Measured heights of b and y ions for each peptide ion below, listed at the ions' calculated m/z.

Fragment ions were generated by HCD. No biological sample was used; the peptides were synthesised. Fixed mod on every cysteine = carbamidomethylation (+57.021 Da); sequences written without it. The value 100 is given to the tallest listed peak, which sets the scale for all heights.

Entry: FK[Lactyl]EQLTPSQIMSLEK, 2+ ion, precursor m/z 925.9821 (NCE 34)
<pre>
147.113 / 9 <y1>
276.155 / 6 <y2>
348.192 / 76 <b2>
389.239 / 6 <y3>
476.271 / 20 <y4>
477.234 / 41 <b3>
605.293 / 10 <b4>
607.312 / 31 <y5>
718.377 / 5 <b5>
720.396 / 15 <y6>
819.425 / 6 <b6>
848.455 / 6 <y7>
935.487 / 10 <y8>
1032.539 / 100 <y9>
1133.587 / 53 <y10>
1246.671 / 21 <y11>
1374.730 / 11 <y12>
1503.772 / 24 <y13>
</pre>

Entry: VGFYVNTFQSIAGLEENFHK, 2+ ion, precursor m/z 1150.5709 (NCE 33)
<pre>
147.113 / 16 <y1>
157.097 / 9 <b2>
284.172 / 60 <y2>
304.166 / 94 <b3>
431.240 / 18 <y3>
467.229 / 65 <b4>
545.283 / 40 <y4>
566.297 / 14 <b5>
674.326 / 35 <y5>
680.340 / 7 <b6>
781.388 / 7 <b7>
803.368 / 41 <y6>
916.452 / 20 <y7>
917.460 / 10 <y16++>
928.456 / 6 <b8>
973.474 / 74 <y8>
1044.511 / 100 <y9>
1157.595 / 33 <y10>
1244.627 / 76 <y11>
1372.686 / 28 <y12>
1519.754 / 43 <y13>
1620.802 / 22 <y14>
1734.845 / 26 <y15>
1833.913 / 11 <y16>
</pre>

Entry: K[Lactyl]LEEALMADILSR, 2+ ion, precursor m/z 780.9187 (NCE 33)
<pre>
175.119 / 62 <y1>
314.207 / 100 <b2>
443.250 / 20 <b3>
488.319 / 10 <y4>
805.424 / 15 <y7>
918.508 / 12 <y8>
989.545 / 12 <y9>
1118.587 / 20 <y10>
1247.630 / 30 <y11>
1360.714 / 8 <y12>
</pre>

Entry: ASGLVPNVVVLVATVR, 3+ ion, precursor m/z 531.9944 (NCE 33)
<pre>
159.076 / 16 <b2>
175.119 / 37 <y1>
216.098 / 8 <b3>
329.182 / 16 <b4>
375.235 / 16 <y3>
428.250 / 21 <b5>
446.272 / 56 <y4>
545.341 / 76 <y5>
639.346 / 26 <b7>
658.425 / 82 <y6>
738.414 / 21 <b8>
757.493 / 100 <y7>
837.483 / 9 <b9>
856.561 / 39 <y8>
936.551 / 8 <b10>
955.630 / 9 <y9>
1069.673 / 6 <y10>
1166.726 / 10 <y11>
</pre>

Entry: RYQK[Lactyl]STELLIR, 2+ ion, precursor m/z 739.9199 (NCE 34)
<pre>
175.119 / 100 <y1>
288.203 / 5 <y2>
401.287 / 6 <y3>
514.371 / 31 <y4>
539.780 / 5 <b8++>
643.414 / 5 <y5>
648.346 / 6 <b4>
744.461 / 5 <y6>
831.493 / 10 <y7>
965.469 / 61 <b7>
1031.609 / 12 <y8>
1078.553 / 35 <b8>
1159.668 / 13 <y9>
1191.637 / 48 <b9>
1304.721 / 30 <b10>
1322.731 / 24 <y10>
</pre>

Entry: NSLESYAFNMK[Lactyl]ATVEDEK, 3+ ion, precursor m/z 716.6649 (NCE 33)
<pre>
147.113 / 81 <y1>
202.082 / 17 <b2>
276.155 / 28 <y2>
315.166 / 40 <b3>
391.182 / 18 <y3>
444.209 / 14 <b4>
520.225 / 38 <y4>
619.293 / 30 <y5>
720.341 / 62 <y6>
791.378 / 100 <y7>
991.494 / 44 <y8>
1122.535 / 31 <y9>
1236.578 / 14 <y10>
</pre>

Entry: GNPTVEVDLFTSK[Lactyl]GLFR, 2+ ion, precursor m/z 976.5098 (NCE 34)
<pre>
172.072 / 12 <b2>
175.119 / 16 <y1>
269.124 / 4 <b3>
322.187 / 12 <y2>
370.172 / 11 <b4>
435.271 / 5 <y3>
469.241 / 6 <b5>
492.293 / 24 <y4>
598.283 / 10 <b6>
692.409 / 12 <y5>
697.352 / 3 <b7>
779.441 / 28 <y6>
812.378 / 1 <b8>
880.489 / 52 <y7>
925.463 / 2 <b9>
1027.557 / 71 <y8>
1140.641 / 61 <y9>
1255.668 / 100 <y10>
1354.737 / 65 <y11>
1483.779 / 99 <y12>
1582.848 / 30 <y13>
1683.895 / 11 <y14>
1780.948 / 3 <y15>
</pre>

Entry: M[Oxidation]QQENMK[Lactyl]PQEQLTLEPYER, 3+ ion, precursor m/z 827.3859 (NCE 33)
<pre>
175.119 / 27 <y1>
276.101 / 18 <b2>
304.162 / 6 <y2>
404.160 / 22 <b3>
467.225 / 4 <y3>
533.202 / 12 <b4>
564.278 / 100 <y4>
647.245 / 16 <b5>
693.320 / 38 <y5>
751.878 / 12 <y12++>
778.286 / 46 <b6>
806.404 / 43 <y6>
907.452 / 96 <y7>
978.402 / 30 <b7>
1020.536 / 57 <y8>
1148.595 / 29 <y9>
1277.637 / 37 <y10>
1332.556 / 4 <b10>
1405.696 / 8 <y11>
1502.749 / 28 <y12>
</pre>